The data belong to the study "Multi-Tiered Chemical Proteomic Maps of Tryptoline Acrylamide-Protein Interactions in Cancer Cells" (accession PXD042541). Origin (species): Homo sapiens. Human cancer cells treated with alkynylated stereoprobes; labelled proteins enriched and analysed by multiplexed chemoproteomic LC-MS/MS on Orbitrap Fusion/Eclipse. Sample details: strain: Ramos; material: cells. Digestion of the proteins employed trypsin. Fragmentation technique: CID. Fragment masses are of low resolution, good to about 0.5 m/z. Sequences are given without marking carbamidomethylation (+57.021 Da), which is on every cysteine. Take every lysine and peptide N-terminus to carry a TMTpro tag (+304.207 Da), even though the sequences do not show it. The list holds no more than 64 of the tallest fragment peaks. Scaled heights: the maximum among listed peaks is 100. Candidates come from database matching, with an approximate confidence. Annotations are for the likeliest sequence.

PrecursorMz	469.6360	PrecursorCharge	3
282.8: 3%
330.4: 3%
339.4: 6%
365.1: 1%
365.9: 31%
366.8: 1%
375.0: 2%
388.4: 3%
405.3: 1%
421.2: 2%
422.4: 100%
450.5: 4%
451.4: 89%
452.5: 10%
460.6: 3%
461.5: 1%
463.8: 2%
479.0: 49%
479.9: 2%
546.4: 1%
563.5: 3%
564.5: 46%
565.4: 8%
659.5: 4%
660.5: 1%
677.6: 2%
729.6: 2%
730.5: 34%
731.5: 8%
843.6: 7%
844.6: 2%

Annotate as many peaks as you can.
y(2)^2 (282.8) | b(4)^2 (330.4) | y(3)^2 (339.4) | b(5)^2 (365.9) | y(4)^2 (375.0) | b(6)^2 (422.4) | y(1) (451.4) | y(1) iso1 (452.5) | b(7)^2 (479.0) | y(2) (564.5) | y(2) iso1 (565.4) | b(4) (659.5) | b(4) iso1 (660.5) | y(3) (677.6) | b(5) (730.5) | b(5) iso1 (731.5) | b(6) (843.6) | b(6) iso1 (844.6)

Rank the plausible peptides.
  EPGAALLK	good

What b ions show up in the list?
b4, b5, b6 and b7.

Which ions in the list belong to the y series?
y1, y2, y3 and y4.